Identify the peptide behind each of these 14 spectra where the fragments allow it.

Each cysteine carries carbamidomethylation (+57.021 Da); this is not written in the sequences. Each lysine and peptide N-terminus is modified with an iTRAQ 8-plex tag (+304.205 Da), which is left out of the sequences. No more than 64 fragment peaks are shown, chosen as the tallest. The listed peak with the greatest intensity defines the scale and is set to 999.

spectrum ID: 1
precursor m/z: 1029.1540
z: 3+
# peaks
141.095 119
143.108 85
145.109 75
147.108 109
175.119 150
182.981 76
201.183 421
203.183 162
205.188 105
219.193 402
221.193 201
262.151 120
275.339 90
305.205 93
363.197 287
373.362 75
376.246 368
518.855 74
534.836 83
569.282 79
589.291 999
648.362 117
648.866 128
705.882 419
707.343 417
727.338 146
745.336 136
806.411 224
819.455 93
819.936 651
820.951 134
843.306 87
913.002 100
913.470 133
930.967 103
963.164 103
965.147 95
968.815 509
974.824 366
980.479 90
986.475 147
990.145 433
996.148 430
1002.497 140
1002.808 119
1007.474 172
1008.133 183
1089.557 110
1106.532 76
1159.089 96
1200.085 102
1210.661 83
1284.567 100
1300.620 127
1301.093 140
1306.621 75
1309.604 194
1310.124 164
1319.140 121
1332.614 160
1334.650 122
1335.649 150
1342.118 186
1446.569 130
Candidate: ASEDVGKDLDGEM(+15.99)AAQSS(+79.97)PETSR with an M+1 precursor
Estimated confidence: 80%
Also possible: ASEDVGKDLDGEM(+15.99)AAQS(+79.97)SPETSR with an M+1 precursor [15%]
The fragments leave the site open.
Observed mass: 3084.440 Da (M+1 peak)
Ion assignments, taking the likeliest candidate: 175.119 y1 | 262.151 y2 | 363.197 y3 | 589.291 y5 | 843.306 y7 | 1446.569 y13 | 376.246 b1 | 707.343 b4 | 806.411 b5 | 648.362 b7 2+ | 705.882 b8 2+ | 819.936 b10 2+ | 986.475 b13 2+ | 745.336 y7-H3PO4 | 996.148 precursor-H3PO4 3+ | 1007.474 precursor-CH4SO 3+ | 648.866 b7 2+ iso1

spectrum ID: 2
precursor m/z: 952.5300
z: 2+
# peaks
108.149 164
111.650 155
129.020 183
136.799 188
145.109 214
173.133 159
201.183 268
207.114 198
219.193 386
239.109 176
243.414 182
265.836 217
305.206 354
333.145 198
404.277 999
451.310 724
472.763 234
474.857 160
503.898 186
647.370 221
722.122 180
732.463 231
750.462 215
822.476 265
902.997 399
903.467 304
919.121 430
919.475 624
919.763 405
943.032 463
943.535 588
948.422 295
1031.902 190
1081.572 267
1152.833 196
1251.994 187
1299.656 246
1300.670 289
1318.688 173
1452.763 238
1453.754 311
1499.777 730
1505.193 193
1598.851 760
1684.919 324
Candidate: VSLQFSDEEIK with an M+1 precursor
Estimated confidence: 95%
Also possible: none
Formula: C71[13C]14H139N19[15N]2O27
Backbone bonds with an ion: 5 of 10
Observed mass: 1903.045 Da (M+1 peak)
Order not fixed by the main ion series: S2-L3, F5-D7, E8-I10
Ion assignments: 451.310 y1 | 822.476 y4 | 1299.656 y8 | 1499.777 y10 | 404.277 b1 | 732.463 b4 | 1081.572 b7 | 1452.763 b10 | 943.032 precursor-H2O 2+ | 943.535 precursor-H2O 2+ iso1 | 1300.670 y8 iso1 | 1453.754 b10 iso1

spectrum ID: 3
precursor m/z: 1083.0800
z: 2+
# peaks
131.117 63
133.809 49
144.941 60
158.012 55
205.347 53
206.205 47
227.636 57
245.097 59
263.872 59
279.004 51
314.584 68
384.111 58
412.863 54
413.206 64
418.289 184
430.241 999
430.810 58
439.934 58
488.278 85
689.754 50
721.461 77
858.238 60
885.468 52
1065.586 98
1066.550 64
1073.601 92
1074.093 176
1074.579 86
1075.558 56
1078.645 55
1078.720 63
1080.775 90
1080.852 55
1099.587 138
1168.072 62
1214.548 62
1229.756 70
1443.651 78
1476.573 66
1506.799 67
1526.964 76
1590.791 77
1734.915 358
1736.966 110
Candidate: LGVFTQDLAQELDPSAR with an M+1 precursor
Estimated confidence: 75%
Also possible: another sequence or form [25%]
Observed mass: 2164.145 Da (M+1 peak)
Ion assignments: 430.241 y4 | 1099.587 y10 | 1590.791 y14 | 418.289 b1 | 721.461 b4 | 1065.586 b7 | 1506.799 b11 | 1734.915 b13 | 413.206 internal LDPS

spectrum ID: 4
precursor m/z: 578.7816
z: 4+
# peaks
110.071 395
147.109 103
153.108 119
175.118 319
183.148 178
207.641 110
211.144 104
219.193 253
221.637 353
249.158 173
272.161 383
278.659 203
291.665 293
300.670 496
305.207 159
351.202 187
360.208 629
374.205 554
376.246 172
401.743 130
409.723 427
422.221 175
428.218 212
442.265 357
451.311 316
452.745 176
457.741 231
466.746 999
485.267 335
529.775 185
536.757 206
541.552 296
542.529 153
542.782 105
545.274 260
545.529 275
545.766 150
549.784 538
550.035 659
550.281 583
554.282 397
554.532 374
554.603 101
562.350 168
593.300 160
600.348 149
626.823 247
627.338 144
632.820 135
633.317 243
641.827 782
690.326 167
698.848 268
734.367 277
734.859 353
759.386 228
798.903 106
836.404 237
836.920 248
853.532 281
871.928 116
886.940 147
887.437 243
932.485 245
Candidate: HTGFANPLNN(+0.98)QDS(+79.97)SLRR
Estimated confidence: 45%
Also possible: HTGFANPLN(+0.98)NQDS(+79.97)SLRR [5%]; another sequence or form [50%]
Observed mass: 2311.097 Da
Ion assignments, taking the likeliest candidate: 175.118 y1 | 442.265 b1 | 221.637 b1 2+ | 272.161 b2 2+ | 600.348 b3 | 300.670 b3 2+ | 374.205 b4 2+ | 409.723 b5 2+ | 932.485 b6 | 466.746 b6 2+ | 422.221 y7-H3PO4 2+ | 536.757 y9-H3PO4 2+ | 593.300 y10-H3PO4 2+ | 641.827 y11-H3PO4 2+ | 698.848 y12-H3PO4 2+ | 734.367 y13-H3PO4 2+ | 836.404 y15-H3PO4 2+ | 886.940 y16-H3PO4 2+ | 291.665 b3-H2O 2+ | 457.741 b6-H2O 2+ | 554.282 precursor-H3PO4 4+ | 183.148 internal PL-CO | 211.144 internal PL | 110.071 imm(H) | 554.532 precursor-H3PO4 4+ iso1 | 887.437 y16-H3PO4 2+ iso1

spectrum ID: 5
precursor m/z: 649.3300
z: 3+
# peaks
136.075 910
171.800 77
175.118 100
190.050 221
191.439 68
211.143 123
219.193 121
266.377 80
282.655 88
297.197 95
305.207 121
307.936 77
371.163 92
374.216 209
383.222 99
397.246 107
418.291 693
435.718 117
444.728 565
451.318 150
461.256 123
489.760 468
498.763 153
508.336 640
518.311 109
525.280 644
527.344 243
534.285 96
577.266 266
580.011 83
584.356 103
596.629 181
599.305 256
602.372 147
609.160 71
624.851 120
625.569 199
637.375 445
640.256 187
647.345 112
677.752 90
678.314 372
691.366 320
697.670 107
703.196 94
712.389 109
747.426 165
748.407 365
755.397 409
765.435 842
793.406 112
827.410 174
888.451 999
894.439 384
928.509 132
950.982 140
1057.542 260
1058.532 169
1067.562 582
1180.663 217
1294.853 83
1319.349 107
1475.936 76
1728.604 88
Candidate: IPSYYEPLTSNNSR with an M+1 precursor
Estimated confidence: 99%
Also possible: none
Formula: C79[13C]7H133N22[15N]O28
Backbone bonds with an ion: 8 of 13
Observed mass: 1944.968 Da (M+1 peak)
Order not fixed by the main ion series: P2-S3, P7-L8, S10-S13
Ion assignments: 175.118 y1 | 577.266 y5 | 678.314 y6 | 888.451 y8 | 444.728 y8 2+ | 418.291 b1 | 602.372 b3 | 765.435 b4 | 928.509 b5 | 1057.542 b6 | 435.718 y8-H2O 2+ | 747.426 b4-H2O | 640.256 internal PSYYE | 136.075 imm(Y)

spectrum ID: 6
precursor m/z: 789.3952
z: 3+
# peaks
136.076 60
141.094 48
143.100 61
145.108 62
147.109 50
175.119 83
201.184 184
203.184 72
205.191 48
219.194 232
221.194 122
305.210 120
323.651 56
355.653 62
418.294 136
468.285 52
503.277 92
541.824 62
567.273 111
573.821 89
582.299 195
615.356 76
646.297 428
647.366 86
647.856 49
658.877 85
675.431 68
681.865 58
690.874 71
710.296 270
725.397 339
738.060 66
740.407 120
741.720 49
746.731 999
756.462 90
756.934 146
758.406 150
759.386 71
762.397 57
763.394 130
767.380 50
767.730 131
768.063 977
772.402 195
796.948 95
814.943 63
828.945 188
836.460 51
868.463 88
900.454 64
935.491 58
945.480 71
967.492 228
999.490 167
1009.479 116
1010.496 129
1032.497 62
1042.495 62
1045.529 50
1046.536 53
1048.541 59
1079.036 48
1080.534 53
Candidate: M(+15.99)DKFFSYIPGMM(+31.99)SR
Estimated confidence: 50%
Also possible: M(+15.99)DKFFSYIPGM(+31.99)MSR [35%]
The fragments leave the site open.
Observed mass: 2365.164 Da
Ion assignments, taking the likeliest candidate: 175.119 y1 | 710.296 y6 | 355.653 y6 2+ | 900.454 y12 2+ | 567.273 b2 | 573.821 b4 2+ | 647.366 b5 2+ | 690.874 b6 2+ | 772.402 b7 2+ | 828.945 b8 2+ | 503.277 b2-CH4SO | 681.865 b6-H2O 2+ | 763.394 b7-H2O 2+ | 868.463 b9-H2O 2+ | 768.063 precursor-CH4SO 3+ | 136.076 imm(Y) | 305.210 tag ion

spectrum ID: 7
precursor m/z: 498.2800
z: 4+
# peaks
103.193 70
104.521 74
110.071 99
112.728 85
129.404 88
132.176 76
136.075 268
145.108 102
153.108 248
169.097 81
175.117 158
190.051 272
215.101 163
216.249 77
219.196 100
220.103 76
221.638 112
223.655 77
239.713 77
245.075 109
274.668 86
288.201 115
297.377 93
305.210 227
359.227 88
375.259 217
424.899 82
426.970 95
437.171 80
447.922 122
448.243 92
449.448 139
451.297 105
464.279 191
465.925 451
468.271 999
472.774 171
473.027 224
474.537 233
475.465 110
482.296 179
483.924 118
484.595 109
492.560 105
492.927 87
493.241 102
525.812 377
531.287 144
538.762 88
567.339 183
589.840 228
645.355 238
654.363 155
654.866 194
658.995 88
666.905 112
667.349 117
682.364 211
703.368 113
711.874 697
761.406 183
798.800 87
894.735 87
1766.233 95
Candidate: YVDEQSKNELR with an M+1 precursor
Estimated confidence: 99%
Also possible: none
Formula: C72[13C]14H141N23[15N]2O28
Backbone bonds with an ion: 9 of 10
Observed mass: 1989.091 Da (M+1 peak)
Order not fixed by the main ion series: N8-E9
Ion assignments: 175.117 y1 | 288.201 y2 | 531.287 y4 | 482.296 y5 2+ | 525.812 y6 2+ | 589.840 y7 2+ | 654.363 y8 2+ | 711.874 y9 2+ | 761.406 y10 2+ | 468.271 b1 | 567.339 b2 | 682.364 b3 | 645.355 y8-H2O 2+ | 703.368 y9-NH3 2+ | 215.101 internal VD | 245.075 internal DE | 136.075 imm(Y) | 305.210 tag ion | 654.866 y8 2+ iso1

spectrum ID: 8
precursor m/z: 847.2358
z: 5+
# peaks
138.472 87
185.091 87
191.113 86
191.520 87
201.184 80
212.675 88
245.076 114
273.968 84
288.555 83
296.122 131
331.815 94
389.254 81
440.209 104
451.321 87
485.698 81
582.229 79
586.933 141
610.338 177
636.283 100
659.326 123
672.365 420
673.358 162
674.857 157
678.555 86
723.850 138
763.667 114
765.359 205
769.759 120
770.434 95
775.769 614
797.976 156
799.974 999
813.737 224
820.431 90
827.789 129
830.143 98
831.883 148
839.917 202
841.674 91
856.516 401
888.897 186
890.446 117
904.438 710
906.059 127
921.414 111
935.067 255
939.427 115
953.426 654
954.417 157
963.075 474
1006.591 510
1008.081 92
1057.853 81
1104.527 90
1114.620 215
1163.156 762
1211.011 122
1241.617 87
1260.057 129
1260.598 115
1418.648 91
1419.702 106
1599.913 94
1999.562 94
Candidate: RVVS(+79.97)SGSLM(+15.99)ETNDEPSESGGVIPVKQGIPADTLR with an M+2 precursor
Estimated confidence: 35%
Also possible: RVVSS(+79.97)GSLM(+15.99)ETNDEPSESGGVIPVKQGIPADTLR with an M+2 precursor [30%]; RVVSSGS(+79.97)LM(+15.99)ETNDEPSESGGVIPVKQGIPADTLR with an M+2 precursor [25%]
The fragments leave the site open.
Observed mass: 4231.143 Da (M+2 peak)
Ion assignments, taking the likeliest candidate: 389.254 y3 | 672.365 y6 | 799.974 y12 2+ | 856.516 y13 2+ | 906.059 y14 2+ | 963.075 y16 2+ | 1006.591 y17 2+ | 1114.620 y19 2+ | 1163.156 y20 2+ | 775.769 y20 3+ | 659.326 b9 2+ | 723.850 b10 2+ | 888.897 b13 2+ | 953.426 b14 2+ | 1260.057 b21 2+ | 610.338 b9-H3PO4 2+ | 674.857 b10-H3PO4 2+ | 765.359 b11-H2O 2+ | 839.917 b13-H3PO4 2+ | 904.438 b14-H3PO4 2+ | 1104.527 b18-H3PO4 2+ | 185.091 internal PS | 245.076 internal DE

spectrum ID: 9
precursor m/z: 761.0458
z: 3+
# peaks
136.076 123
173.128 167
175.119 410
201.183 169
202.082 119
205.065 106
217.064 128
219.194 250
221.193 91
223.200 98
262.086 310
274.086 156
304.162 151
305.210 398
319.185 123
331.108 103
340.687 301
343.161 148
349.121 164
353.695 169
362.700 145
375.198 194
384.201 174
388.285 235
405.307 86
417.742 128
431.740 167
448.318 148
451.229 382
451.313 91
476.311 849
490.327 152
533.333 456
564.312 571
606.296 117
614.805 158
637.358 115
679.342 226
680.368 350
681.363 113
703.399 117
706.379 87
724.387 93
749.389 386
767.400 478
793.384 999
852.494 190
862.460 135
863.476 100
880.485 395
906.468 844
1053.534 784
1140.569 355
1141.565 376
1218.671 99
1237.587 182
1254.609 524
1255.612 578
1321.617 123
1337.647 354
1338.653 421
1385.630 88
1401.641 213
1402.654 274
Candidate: QCLYGTNSIYPM(+15.99)TSIGR
Estimated confidence: 55%
Also possible: another sequence or form [45%]
Observed mass: 2280.116 Da
Ion assignments: 175.119 y1 | 1053.534 y9 | 1140.569 y10 | 1254.609 y11 | 706.379 b3 | 1141.565 b7 | 1237.587 y11-NH3 | 1337.647 y12-H2O | 1338.653 y12-NH3 | 136.076 imm(Y) | 305.210 tag ion | 1255.612 y11 iso1

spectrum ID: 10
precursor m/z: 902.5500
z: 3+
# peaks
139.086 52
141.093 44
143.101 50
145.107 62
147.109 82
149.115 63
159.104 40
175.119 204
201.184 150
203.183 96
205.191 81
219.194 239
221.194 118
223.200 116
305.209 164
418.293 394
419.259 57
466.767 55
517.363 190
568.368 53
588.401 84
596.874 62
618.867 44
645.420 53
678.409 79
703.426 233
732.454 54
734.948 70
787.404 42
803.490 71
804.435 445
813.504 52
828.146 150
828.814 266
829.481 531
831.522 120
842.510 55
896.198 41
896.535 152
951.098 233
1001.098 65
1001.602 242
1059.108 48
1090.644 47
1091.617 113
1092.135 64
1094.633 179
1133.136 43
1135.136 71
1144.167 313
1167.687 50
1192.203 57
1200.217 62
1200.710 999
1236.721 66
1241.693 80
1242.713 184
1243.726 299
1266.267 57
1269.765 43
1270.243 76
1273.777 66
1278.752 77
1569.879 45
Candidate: LVADKGYLKPYGNVVR with an M+1 precursor
Estimated confidence: 99%
Also possible: none
Formula: C104[13C]21H206N31[15N]3O31
Backbone bonds with an ion: 10 of 15
Observed mass: 2704.628 Da (M+1 peak)
Order not fixed by the main ion series: P10-V15
Ion assignments: 175.119 y1 | 804.435 y7 | 1236.721 y8 | 618.867 y8 2+ | 1569.879 y11 | 1001.602 y12 2+ | 1059.108 y13 2+ | 1094.633 y14 2+ | 1144.167 y15 2+ | 418.293 b1 | 517.363 b2 | 588.401 b3 | 703.426 b4 | 568.368 b5 2+ | 596.874 b6 2+ | 678.409 b7 2+ | 734.948 b8 2+ | 951.098 b9 2+ | 787.404 y7-NH3 | 896.198 precursor-H2O 3+ | 896.535 precursor-NH3 3+ | 305.209 tag ion

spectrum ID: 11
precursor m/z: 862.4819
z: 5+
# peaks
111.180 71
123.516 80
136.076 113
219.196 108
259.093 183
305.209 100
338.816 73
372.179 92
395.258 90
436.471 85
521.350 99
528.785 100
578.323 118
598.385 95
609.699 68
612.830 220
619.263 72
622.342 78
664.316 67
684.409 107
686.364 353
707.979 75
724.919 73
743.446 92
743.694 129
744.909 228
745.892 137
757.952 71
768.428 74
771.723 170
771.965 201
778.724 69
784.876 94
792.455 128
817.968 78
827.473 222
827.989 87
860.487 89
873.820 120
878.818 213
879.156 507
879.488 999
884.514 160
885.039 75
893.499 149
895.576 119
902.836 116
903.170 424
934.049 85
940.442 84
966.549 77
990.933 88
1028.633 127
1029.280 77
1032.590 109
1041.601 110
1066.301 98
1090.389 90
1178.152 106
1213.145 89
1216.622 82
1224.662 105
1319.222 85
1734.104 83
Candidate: SGISPFYVSFVLAPLASNASEVIASQYYASKK with an M+1 precursor
Estimated confidence: 70%
Also possible: SGISPFYVSFVLAPLASNASEVIASQ(+0.98)YYASKK [10%]; SGISPFYVSFVLAPLASN(+0.98)ASEVIASQYYASKK [10%]; another sequence or form [10%]
The 1 Da shift has two readings: isotope or deamidation.
Observed mass: 4307.373 Da (M+1 peak)
Ion assignments, taking the likeliest candidate: 521.350 y4 2+ | 684.409 y6 2+ | 827.473 y9 2+ | 1041.601 y13 2+ | 1213.145 y17 2+ | 879.156 y19 3+ | 902.836 y20 3+ | 893.499 b6 | 1032.590 y13-H2O 2+ | 1224.662 b9-H2O | 136.076 imm(Y) | 879.488 y19 3+ iso1 | 903.170 y20 3+ iso1

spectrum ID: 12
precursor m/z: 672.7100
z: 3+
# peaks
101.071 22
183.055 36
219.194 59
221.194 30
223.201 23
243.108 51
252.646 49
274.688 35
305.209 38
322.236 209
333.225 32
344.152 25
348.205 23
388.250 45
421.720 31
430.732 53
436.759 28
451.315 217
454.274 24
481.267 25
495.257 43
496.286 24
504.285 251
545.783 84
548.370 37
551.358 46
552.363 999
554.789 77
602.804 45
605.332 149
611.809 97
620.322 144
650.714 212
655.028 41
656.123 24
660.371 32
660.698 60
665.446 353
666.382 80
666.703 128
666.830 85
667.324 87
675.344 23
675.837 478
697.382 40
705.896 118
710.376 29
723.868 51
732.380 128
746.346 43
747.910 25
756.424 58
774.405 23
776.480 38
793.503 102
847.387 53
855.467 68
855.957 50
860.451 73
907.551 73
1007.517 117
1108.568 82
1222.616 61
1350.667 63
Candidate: unidentified
Observed mass: 2015.108 Da

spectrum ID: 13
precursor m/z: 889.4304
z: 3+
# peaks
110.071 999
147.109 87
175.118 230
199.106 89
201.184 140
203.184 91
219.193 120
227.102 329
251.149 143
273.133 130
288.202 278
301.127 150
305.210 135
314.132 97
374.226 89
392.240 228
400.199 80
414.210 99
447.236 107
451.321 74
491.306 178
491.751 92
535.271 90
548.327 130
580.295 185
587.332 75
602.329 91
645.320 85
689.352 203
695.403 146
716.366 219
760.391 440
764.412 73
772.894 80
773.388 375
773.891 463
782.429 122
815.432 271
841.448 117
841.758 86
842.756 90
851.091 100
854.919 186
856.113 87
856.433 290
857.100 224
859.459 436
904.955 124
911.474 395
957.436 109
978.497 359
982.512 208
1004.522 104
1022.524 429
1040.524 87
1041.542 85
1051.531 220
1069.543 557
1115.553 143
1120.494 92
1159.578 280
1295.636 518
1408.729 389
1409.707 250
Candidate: SVGFSEASPEIHYVASSGTS(+79.97)LR with an M+1 precursor
Estimated confidence: 45%
Also possible: SVGFSEASPEIHYVASS(+79.97)GTSLR with an M+1 precursor [30%]; SVGFSEASPEIHYVASSGT(+79.97)SLR with an M+1 precursor [10%]; SVGFSEASPEIHYVAS(+79.97)SGTSLR with an M+1 precursor [5%]
The fragments leave the site open.
Observed mass: 2665.269 Da (M+1 peak)
Ion assignments, taking the likeliest candidate: 175.118 y1 | 288.202 y2 | 957.436 y9 | 1120.494 y10 | 392.240 b1 | 491.306 b2 | 548.327 b3 | 695.403 b4 | 782.429 b5 | 911.474 b6 | 982.512 b7 | 1069.543 b8 | 1295.636 b10 | 1408.729 b11 | 773.388 b12 2+ | 854.919 b13 2+ | 602.329 y6-H3PO4 | 689.352 y7-H3PO4 | 760.391 y8-H3PO4 | 859.459 y9-H3PO4 | 1022.524 y10-H3PO4 | 1159.578 y11-H3PO4 | 580.295 y11-H3PO4 2+ | 764.412 b5-H2O | 1051.531 b8-H2O | 1041.542 a8 | 856.433 precursor-H3PO4 3+ | 199.106 internal PE-CO | 227.102 internal PE | 251.149 internal IH | 273.133 internal HY-CO | 301.127 internal HY | 314.132 internal SPE | 400.199 internal HYV | 414.210 internal IHY | 110.071 imm(H) | 305.210 tag ion | 773.891 b12 2+ iso1

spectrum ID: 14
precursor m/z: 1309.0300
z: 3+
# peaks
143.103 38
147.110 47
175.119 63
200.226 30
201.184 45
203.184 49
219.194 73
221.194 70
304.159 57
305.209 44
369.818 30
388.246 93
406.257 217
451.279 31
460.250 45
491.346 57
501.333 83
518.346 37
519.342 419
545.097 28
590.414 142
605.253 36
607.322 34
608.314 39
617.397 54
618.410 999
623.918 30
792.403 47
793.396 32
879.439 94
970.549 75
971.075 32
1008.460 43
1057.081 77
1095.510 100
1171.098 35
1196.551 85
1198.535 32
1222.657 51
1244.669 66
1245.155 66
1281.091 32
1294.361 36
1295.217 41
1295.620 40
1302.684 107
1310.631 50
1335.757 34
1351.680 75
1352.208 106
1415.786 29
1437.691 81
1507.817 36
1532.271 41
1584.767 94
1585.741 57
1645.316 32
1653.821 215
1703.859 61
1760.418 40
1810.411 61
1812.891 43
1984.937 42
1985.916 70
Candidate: TLVPFSASDITAKGDEVFQLTSESGQFGVER with an M+1 precursor
Estimated confidence: 99%
Also possible: none
Formula: C160[13C]14H275N43[15N]2O57
Backbone bonds with an ion: 19 of 30
Observed mass: 3924.068 Da (M+1 peak)
Order not fixed by the main ion series: P4-D9, T11-A12, G14-D15, E16-V17, Q19-L20, G25-Q26, G28-V29
Ion assignments: 175.119 y1 | 304.159 y2 | 460.250 y4 | 607.322 y5 | 792.403 y7 | 879.439 y8 | 1008.460 y9 | 1095.510 y10 | 1196.551 y11 | 1437.691 y13 | 1584.767 y14 | 1812.891 y16 | 1984.937 y18 | 1351.680 y22 2+ | 1653.821 y28 2+ | 406.257 b1 | 519.342 b2 | 618.410 b3 | 1222.657 b9 | 1335.757 b10 | 1507.817 b12 | 1645.316 y28-NH3 2+ | 501.333 b2-H2O | 491.346 a2 | 590.414 a3 | 1302.684 precursor-H2O 3+ | 605.253 internal PFSASD | 305.209 tag ion

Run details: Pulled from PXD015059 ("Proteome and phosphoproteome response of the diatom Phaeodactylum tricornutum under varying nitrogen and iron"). Source species: Phaeodactylum tricornutum. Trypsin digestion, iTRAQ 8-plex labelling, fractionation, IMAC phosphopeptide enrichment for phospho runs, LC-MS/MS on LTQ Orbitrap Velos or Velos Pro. The digest was prepared with trypsin. Instrument for these spectra: LTQ Orbitrap Velos.